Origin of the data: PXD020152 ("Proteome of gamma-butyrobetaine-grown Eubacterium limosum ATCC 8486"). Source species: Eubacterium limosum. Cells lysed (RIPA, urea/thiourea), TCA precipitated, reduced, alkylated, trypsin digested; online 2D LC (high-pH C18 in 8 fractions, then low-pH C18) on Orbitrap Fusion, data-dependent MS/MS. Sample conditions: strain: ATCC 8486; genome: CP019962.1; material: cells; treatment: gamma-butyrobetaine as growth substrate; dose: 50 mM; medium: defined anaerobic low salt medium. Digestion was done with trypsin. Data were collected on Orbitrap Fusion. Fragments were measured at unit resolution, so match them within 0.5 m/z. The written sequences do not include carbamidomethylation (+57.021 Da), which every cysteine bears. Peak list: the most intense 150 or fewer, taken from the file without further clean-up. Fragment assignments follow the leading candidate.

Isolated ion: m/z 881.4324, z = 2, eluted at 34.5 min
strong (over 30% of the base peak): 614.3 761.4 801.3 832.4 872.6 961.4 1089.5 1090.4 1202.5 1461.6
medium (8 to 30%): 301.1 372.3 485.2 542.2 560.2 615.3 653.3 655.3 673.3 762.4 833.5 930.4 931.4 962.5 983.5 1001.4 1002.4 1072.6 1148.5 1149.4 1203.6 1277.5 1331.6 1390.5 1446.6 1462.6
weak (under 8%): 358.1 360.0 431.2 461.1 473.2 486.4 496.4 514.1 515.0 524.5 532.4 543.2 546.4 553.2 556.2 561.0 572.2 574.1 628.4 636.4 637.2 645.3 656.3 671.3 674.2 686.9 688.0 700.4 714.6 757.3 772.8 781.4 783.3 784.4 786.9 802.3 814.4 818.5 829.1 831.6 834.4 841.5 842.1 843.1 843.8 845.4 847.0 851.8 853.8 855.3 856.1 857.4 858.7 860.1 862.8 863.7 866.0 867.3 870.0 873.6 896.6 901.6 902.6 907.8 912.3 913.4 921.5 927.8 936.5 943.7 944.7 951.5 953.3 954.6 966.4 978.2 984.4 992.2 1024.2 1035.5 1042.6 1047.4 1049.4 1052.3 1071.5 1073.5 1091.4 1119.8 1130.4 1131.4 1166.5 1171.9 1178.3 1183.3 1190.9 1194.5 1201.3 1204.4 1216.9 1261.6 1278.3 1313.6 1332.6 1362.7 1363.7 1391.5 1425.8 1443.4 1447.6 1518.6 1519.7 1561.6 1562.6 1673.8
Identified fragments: 301.1 [y3+]; 372.3 [y4+]; 485.2 [y5+]; 614.3 [y6+]; 761.4 [y7+]; 832.4 [y8+]; 961.4 [y9+]; 1089.5 [y10+]; 1202.5 [y11+]; 1331.6 [y12+]; 1446.6 [y13+]; 1561.6 [y14+]; 431.2 [b4+]; 560.2 [b5+]; 673.3 [b6+]; 801.3 [b7+]; 930.4 [b8+]; 1001.4 [b9+]; 1148.5 [b10+]; 1277.5 [b11+]; 1390.5 [b12+]; 1461.6 [b13+]; 1518.6 [b14+]; 814.4 [y8-H2O+]; 1071.5 [y10-H2O+]; 1313.6 [y12-H2O+]; 542.2 [b5-H2O+]; 655.3 [b6-H2O+]; 783.3 [b7-H2O+]; 912.3 [b8-H2O+]; 983.5 [b9-H2O+]; 1130.4 [b10-H2O+]; 645.3 [a6+]; 872.6 [precursor-H2O++]; 486.4 [y5+ isotope]; 561.0 [b5+ isotope]; 615.3 [y6+ isotope]; 656.3 [b6-H2O+ isotope]; 674.2 [b6+ isotope]; 762.4 [y7+ isotope]; 802.3 [b7+ isotope]; 833.5 [y8+ isotope]; 931.4 [b8+ isotope]; 962.5 [y9+ isotope]; 1002.4 [b9+ isotope]; 1090.4 [y10+ isotope]; 1149.4 [b10+ isotope]; 1203.6 [y11+ isotope]; 1278.3 [b11+ isotope]; 1332.6 [y12+ isotope]; 1391.5 [b12+ isotope]; 1447.6 [y13+ isotope]; 1462.6 [b13+ isotope]; 1519.7 [b14+ isotope]; 1562.6 [y14+ isotope]
Putative peptide: VTDDEIQEAFELAGPK
Match confidence: near certain
Modifications: none
Elemental formula: C77H120N18O29
Precursor error: +1.9 ppm
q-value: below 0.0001
Neutral mass: 1760.850 Da